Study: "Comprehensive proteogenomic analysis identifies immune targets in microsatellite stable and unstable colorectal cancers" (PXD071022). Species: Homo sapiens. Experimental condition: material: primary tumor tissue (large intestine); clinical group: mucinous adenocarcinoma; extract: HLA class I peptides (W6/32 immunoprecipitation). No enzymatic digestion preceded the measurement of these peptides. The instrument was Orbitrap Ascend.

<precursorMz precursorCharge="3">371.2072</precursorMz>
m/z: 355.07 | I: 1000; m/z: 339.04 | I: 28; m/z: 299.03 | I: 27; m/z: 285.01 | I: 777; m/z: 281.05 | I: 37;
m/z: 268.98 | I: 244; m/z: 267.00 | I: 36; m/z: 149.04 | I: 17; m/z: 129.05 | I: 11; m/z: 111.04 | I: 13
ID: GEHQLMKRI 60%
Measured neutral mass: 1110.600 Da
Fragment ions: none